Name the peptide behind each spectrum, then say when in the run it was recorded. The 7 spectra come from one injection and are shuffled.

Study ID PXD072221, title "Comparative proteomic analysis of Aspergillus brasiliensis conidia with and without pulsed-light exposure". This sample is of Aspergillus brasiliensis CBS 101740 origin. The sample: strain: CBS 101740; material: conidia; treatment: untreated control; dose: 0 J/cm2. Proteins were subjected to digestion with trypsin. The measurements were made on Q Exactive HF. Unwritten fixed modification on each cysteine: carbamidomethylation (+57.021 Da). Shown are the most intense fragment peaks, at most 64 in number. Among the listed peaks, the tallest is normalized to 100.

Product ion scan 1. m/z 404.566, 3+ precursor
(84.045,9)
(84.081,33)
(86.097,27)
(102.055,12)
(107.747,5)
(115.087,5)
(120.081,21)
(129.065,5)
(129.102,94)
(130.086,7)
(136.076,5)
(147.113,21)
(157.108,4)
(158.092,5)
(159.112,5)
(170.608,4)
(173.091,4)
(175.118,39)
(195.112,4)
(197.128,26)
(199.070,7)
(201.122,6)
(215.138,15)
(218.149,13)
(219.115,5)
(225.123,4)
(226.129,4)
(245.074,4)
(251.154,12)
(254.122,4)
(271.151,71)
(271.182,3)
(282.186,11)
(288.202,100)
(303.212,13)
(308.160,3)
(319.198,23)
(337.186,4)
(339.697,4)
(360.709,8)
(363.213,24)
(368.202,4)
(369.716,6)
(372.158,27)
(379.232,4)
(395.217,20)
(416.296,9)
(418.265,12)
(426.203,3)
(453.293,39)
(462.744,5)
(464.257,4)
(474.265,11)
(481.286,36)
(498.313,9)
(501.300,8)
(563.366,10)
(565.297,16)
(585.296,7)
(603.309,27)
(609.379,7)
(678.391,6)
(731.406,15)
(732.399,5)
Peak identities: 175.118 [y1 +R], 288.202 [y2 +I], 474.265 [y4 +AD], 603.309 [y5 +E], 731.406 [y6 +K], 271.151 [b2 +RN], 368.202 [b3 +P], 481.286 [b4 +L], 609.379 [b5 +K], 369.716 [b6++ +E], 462.744 [b8++ +AD], 157.108 [y1-H2O], 158.092 [y1-NH3], 585.296 [y5-H2O], 254.122 [b2-NH3], 464.257 [b4-NH3], 360.709 [b6-H2O++], 453.293 [a4], 84.045 [imm(E-H2O)], 84.081 [imm(K-NH3)], 86.097 [imm(L/I)], 102.055 [imm(E)]
Proposed sequence: RNPLKEADIR, 0.99
Eluted at 12.6 min

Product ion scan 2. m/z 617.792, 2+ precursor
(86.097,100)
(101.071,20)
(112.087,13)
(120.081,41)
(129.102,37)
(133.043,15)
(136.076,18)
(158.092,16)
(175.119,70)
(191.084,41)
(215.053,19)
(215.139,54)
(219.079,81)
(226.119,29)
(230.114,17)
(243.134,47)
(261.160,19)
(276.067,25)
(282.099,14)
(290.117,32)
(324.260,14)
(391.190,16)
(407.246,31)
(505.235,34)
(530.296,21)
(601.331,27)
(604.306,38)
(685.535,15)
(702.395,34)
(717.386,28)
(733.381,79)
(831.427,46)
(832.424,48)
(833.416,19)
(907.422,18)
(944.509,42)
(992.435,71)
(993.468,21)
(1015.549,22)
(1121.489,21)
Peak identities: 175.119 [y1 +R], 391.190 [y3 +TD], 505.235 [y4 +N], 604.306 [y5 +V], 717.386 [y6 +I], 832.424 [y7 +D], 992.435 [y8 +C], 1121.489 [y9 +E], 243.134 [b2 +IE], 158.092 [y1-NH3], 215.139 [a2], 276.067 [internal-CD], 86.097 [imm(L/I)], 112.087 [imm(R-NH3)], 133.043 [imm(C(cam))]
Proposed sequence: IECDIVNTDR, 0.99
Eluted at 28.9 min

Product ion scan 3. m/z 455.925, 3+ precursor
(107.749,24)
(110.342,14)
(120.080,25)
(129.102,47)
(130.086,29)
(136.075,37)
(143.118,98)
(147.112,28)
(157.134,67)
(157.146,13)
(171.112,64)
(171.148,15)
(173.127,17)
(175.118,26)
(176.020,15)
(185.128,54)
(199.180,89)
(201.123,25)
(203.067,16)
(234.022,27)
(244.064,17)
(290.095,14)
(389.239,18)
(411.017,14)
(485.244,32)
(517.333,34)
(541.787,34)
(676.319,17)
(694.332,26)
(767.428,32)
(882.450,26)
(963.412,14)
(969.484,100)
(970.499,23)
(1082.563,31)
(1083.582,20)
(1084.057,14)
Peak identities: 147.112 [y1 +K], 389.239 [y3 +LE], 517.333 [y4 +K], 767.428 [y6 +SY], 882.450 [y7 +D], 969.484 [y8 +S], 485.244 [y8++], 1082.563 [y9 +L], 541.787 [y9++], 171.112 [b2 +VA], 129.102 [y1-H2O], 130.086 [y1-NH3], 143.118 [a2], 157.134 [internal-AL-CO], 173.127 [internal-LS-CO], 185.128 [internal-AL], 201.123 [internal-LS], 203.067 [internal-SD], 290.095 [internal-SDS], 136.075 [imm(Y)]
Proposed sequence: VALLSDSYKLEK, 0.99
Eluted at 41.0 min

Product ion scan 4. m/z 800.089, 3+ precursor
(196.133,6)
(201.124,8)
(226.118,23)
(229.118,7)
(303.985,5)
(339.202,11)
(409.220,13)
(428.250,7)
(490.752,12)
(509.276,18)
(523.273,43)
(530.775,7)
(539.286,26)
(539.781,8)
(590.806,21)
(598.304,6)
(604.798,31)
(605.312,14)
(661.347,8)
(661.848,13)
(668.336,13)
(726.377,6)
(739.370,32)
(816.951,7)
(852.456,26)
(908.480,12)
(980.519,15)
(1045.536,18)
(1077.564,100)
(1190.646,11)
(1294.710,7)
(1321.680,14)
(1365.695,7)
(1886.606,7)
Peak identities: 409.220 [y3 +AYR], 668.336 [y6 +ATS], 739.370 [y7 +A], 852.456 [y8 +L], 980.519 [y9 +Q], 1077.564 [y10 +P], 539.286 [y10++], 1190.646 [y11 +L], 229.118 [b2 +LD], 908.480 [b8], 1045.536 [b9 +H], 523.273 [b9++], 604.798 [b10++ +Y], 1321.680 [b11 +L], 661.347 [b11++], 530.775 [y10-NH3++], 201.124 [a2], 226.118 [internal-PQ], 339.202 [internal-LPQ]
Proposed sequence: LDPTRPVEHYLPQLAATSAYR, 0.99
Eluted at 57.4 min

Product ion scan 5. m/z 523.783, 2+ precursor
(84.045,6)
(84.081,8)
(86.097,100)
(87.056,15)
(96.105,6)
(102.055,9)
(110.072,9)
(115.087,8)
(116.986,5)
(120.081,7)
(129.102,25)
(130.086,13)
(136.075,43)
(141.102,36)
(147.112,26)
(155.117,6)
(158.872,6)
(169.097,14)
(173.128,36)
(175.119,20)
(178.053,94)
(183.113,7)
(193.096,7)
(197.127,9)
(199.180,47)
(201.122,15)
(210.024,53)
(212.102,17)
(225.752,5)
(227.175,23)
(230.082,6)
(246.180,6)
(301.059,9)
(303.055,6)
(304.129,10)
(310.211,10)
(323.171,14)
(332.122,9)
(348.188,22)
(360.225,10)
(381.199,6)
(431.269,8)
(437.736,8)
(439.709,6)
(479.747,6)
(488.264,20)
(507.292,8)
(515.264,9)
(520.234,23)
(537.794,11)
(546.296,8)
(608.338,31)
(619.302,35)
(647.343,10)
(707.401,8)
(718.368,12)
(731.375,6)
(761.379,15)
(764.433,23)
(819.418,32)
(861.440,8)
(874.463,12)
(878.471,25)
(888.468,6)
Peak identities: 147.112 [y1 +K], 246.180 [y2 +V], 360.225 [y3 +N], 507.292 [y4 +F], 608.338 [y5 +T], 707.401 [y6 +V], 764.433 [y7 +G], 878.471 [y8 +N], 488.264 [y9++ +P], 169.097 [b2 +AP], 129.102 [y1-H2O], 130.086 [y1-NH3], 861.440 [y8-NH3], 479.747 [y9-NH3++], 141.102 [a2], 348.188 [internal-VTF], 84.081 [imm(K-NH3)], 87.056 [imm(N)], 120.081 [imm(F)]
Proposed sequence: APNGVTFNVK, 0.99
Eluted at 31.6 min

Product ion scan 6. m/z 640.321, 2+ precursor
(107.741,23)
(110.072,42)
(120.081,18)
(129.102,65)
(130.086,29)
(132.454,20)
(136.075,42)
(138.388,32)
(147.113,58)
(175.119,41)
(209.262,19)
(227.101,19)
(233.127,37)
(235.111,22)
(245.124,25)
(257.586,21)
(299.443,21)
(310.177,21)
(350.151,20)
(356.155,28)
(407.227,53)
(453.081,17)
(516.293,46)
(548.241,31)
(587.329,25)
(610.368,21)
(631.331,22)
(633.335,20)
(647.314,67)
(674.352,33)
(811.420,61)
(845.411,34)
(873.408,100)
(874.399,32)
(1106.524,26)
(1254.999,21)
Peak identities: 147.113 [y1 +K], 310.177 [y2 +Y], 407.227 [y3 +P], 633.335 [y5 +PE], 548.241 [b4], 647.314 [b5 +V], 873.408 [b7 +PE], 129.102 [y1-H2O], 130.086 [y1-NH3], 845.411 [a7], 120.081 [imm(F)], 136.075 [imm(Y)]
Proposed sequence: DRFEVPEPYK, 0.99
Eluted at 38.9 min

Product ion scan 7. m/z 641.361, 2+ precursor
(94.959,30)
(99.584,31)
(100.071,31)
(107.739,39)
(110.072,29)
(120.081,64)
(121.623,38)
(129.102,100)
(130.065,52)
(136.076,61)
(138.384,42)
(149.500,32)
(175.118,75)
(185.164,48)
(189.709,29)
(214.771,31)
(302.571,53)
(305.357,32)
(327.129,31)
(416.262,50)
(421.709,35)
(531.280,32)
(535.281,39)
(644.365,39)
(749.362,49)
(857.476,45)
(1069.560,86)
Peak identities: 175.118 [y1 +R], 416.262 [y3 +IQ], 531.280 [y4 +D], 644.365 [y5 +L], 857.476 [y7 +NV], 1069.560 [y9 +PD], 535.281 [y9++], 185.164 [a2], 327.129 [internal-PDN]
Proposed sequence: IVPDNVLDIQR, 0.99
Eluted at 54.4 min